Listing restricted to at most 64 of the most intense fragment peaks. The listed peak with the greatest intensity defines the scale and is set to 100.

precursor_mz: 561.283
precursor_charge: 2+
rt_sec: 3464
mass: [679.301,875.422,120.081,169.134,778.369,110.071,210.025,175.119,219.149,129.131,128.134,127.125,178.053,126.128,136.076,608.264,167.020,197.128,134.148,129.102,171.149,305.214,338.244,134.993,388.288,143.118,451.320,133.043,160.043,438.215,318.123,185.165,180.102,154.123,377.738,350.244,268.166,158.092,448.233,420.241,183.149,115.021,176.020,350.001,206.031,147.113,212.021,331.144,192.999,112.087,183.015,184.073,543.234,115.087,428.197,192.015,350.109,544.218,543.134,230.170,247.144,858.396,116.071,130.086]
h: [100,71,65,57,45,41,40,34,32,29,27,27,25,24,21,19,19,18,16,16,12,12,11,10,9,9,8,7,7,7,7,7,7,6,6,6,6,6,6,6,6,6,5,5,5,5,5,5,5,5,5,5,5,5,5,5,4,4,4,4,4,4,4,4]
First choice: FVPVAC(+57.02)IC(+57.02)R (99%)
Mods: carbamidomethylation on C6 and carbamidomethylation on C8
Calculated monoisotopic mass: 1120.5522 Da
Bonds covered: 6 of 8
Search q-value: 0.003
Protein match: Arf-GAP with Rho-GAP domain, ANK repeat and PH domain-containing protein 1 (Arap1, Q4LDD4)
Protein positions: 373-381
Taxon: Mus musculus
Fragment ions: y1 175.119; y3 448.233; y4 608.264; y5 679.301; y6 778.369; y7 875.422; y7++ 438.215; b2 247.144; y1-NH3 158.092; y2-NH3 318.123; y7-NH3 858.396; a2 219.149; internal-VP-CO 169.134; internal-VP 197.128; internal-PVA 268.166; internal-VAC(+57.02) 331.144; internal-PVAC(+57.02) 428.197; R-NH3 immonium 112.087; F immonium 120.081; C(cam) immonium 133.043

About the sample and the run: The study's record names Acyrthosiphon pisum and Mus musculus. Experimental condition: material: tissue membrane protein fraction (pooled TMT mix of six tissues); tmt channels: kidney, heart, brain, liver, brown adipose tissue, white adipose tissue (2 replicates each), tissue mixture; extract: SDC-ACE enriched de-palmitoylated peptides; method: TMTpro labelling, high pH RP fractionation, Orbitrap Exploris 480, HCD; fraction: high pH fraction 01. The enzyme used for digestion was trypsin. Fragmentation mode: HCD.